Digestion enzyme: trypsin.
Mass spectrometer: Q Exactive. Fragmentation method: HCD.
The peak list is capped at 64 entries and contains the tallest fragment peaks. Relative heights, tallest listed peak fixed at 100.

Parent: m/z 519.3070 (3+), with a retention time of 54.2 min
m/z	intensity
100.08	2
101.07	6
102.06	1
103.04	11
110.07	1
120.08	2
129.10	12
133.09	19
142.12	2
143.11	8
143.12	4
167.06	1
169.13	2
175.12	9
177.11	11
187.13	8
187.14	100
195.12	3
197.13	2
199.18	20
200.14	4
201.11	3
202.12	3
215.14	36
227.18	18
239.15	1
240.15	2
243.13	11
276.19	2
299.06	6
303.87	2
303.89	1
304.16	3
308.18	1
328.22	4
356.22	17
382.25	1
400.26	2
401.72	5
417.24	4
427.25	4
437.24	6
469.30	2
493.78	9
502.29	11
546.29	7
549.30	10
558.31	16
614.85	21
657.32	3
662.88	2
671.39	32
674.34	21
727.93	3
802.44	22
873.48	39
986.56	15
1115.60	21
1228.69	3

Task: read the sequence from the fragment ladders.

Precursor: m/z 519.3070; charge: 3+; neutral mass: 1554.899 Da.

y series, read from the C-terminus, starting from water plus a proton (19.018):
y1 175.12: +156.10 = R
y2 304.16: +129.04 = E
y3 417.24: +113.08 = L/I
y4 546.29: +129.05 = E
y5 674.34: +128.05 = Q
y6 802.44: +128.10 = K
y7 873.48: +71.04 = A
y8 986.56: +113.08 = L/I
y9 1115.60: +129.04 = maybe E
y10 1228.69: +113.09 = L/I
Remaining mass between the last y ion and MH+: 327.22 = a gap (residues unknown)

Starting from a proton (1.007), the b series reads from the N-terminus:
b2 215.14: +214.13 = a gap (could be L/I + T, in either order)
b3 328.22: +113.08 = L/I

So far the sequence reads (214.13 Da)LL(129.04 Da)LAKQELER, with masses in place of the unread parts. L is written for L/I.

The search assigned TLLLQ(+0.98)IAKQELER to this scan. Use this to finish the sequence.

The gap of 214.13 is TL, calculated 214.132.
The gap of 129.04 is Q(+0.98), calculated 129.043.
The whole peptide comes to 1554.898 Da, against 1554.899 measured.

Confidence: confident
Peak identities: 101.07 immonium Q; 102.06 immonium E; 175.12 y1; 187.14 a2; 197.13 b2-H2O; 199.18 internal LL-CO; 200.14 internal AK; 215.14 b2; 227.18 internal LL; 243.13 internal LQ(+0.98); 304.16 y2; 328.22 b3; 356.22 internal LLQ(+0.98); 401.72 y6++; 417.24 y3; 427.25 internal LQ(+0.98)IA; 437.24 y7++; 469.30 internal LLLQ(+0.98); 493.78 y8++; 546.29 y4; 549.30 y9-H2O++; 558.31 y9++; 614.85 y10++; 657.32 y5-NH3; 662.88 y11-NH3++; 671.39 y11++; 674.34 y5; 727.93 y12++; 802.44 y6; 873.48 y7; 986.56 y8; 1115.60 y9; 1228.69 y10